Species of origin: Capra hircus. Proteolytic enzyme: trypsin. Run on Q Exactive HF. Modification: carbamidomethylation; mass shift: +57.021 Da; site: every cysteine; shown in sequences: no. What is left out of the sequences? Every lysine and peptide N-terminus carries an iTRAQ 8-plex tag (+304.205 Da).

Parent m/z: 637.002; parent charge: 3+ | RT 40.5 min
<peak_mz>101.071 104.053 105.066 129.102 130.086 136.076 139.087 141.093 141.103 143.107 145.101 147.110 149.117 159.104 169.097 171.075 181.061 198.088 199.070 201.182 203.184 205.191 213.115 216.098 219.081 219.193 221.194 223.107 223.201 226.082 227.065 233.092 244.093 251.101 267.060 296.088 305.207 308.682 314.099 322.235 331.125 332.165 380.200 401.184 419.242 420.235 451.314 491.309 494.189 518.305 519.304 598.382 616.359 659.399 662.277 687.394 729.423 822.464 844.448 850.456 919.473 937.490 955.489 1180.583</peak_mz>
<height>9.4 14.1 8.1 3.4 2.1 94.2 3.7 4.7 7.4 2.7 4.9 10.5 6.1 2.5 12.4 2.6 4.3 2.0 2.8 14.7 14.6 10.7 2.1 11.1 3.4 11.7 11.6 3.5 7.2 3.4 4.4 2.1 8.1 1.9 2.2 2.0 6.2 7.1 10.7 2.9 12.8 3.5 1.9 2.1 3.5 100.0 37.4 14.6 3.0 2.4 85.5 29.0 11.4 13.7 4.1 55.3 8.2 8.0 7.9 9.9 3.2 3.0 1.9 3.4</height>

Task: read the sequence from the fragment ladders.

At charge 3+, a precursor m/z of 637.002 gives a neutral mass of 1907.984 Da.

y series, C-terminal end first, starting from the mass of water plus a proton (19.018):
y1 451.314: +432.296 = K(+304.21)
y2 598.382: +147.068 = F
y3 729.423: +131.041 = M
y4 844.448: +115.025 = D
MH+ minus the last y ion: 1064.54 = a gap, not read here

From a start of one proton (1.007), the b ions read from the N-terminal end:
b1 420.235: +419.228 = D with the terminal +304.21
b2 519.304: +99.069 = V
b3 616.359: +97.055 = P
b4 687.394: +71.035 = A
b5 850.456: +163.062 = Y
b6 937.490: +87.034 = S
b8 1180.583: +243.093 = a mass that would fit D + Q, or E + N, or G + W
Subtracting water and the last b ion from MH+: 710.40 = a gap, not read here

Across the two ladders, b 937.490 to the complement of y 844.448: 128.06 = Q

The spectrum matches DVPAYSQDMFK, whose calculated mass is 1907.991 Da.

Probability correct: 99%
What each peak is:
451.314  y1
598.382  y2
729.423  y3
844.448  y4
420.235  b1
519.304  b2
616.359  b3
687.394  b4
850.456  b5
937.490  b6
1180.583  b8
955.489  y5-17
919.473  b6-18
491.309  a2
659.399  a4
822.464  a5
141.103  internal-PA-28
169.097  internal-PA
198.088  internal-SQ-18
216.098  internal-SQ
223.107  internal-YS-28
233.092  internal-YS-18
244.093  internal-QD
251.101  internal-YS
331.125  internal-SQD
662.277  internal-PAYSQD
101.071  imm Q
104.053  imm M
136.076  imm Y